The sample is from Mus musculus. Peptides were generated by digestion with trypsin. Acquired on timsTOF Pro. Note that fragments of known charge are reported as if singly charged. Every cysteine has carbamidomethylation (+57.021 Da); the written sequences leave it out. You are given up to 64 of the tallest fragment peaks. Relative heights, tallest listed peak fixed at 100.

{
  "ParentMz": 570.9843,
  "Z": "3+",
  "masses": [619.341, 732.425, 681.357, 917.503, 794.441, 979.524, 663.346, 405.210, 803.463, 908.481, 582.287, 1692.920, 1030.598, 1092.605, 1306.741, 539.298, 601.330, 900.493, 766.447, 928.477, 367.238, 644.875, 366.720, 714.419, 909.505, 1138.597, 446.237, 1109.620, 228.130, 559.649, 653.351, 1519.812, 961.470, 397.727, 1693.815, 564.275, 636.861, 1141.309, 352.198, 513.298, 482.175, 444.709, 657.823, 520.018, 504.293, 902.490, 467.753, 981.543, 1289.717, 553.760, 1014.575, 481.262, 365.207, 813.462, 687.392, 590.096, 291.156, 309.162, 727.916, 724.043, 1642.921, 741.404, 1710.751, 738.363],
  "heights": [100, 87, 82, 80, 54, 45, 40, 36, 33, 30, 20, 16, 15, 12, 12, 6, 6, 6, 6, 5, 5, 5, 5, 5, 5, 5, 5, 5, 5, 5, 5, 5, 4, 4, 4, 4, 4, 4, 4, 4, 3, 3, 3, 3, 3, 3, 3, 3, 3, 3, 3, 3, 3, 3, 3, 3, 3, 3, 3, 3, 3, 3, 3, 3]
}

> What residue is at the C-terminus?
Residue: arginine (R).

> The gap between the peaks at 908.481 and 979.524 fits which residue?
Observed difference: 71.043. Matching residue: alanine (A). Residue mass: 71.037.

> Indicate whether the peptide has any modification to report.
Yes, the peptide has hydroxyisobutyrylation on K11.

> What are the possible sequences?
THIETVINALK(hib)TER
Conf.: probable, 90%
Also possible: none in contention

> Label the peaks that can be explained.
405.210 = y3, 619.341 = y4, 732.425 = y5, 366.720 = y5++, 803.463 = y6, 917.503 = y7, 1030.598 = y8, 352.198 = b3, 582.287 = b5, 681.357 = b6, 794.441 = b7, 397.727 = b7++, 908.481 = b8, 979.524 = b9, 1092.605 = b10, 1306.741 = b11, 601.330 = y4-H2O, 714.419 = y5-H2O, 727.916 = y12-H2O++, 564.275 = b5-H2O, 663.346 = b6-H2O, 446.237 = b8-NH3++, 481.262 = b9-H2O++, 1289.717 = b11-NH3, 644.875 = b11-H2O++, 1519.812 = b13-NH3, 766.447 = a7

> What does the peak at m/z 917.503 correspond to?
Ion: y7. m/z: 917.503. Corresponds to the last 7 residues (NALKTER), charge 1+.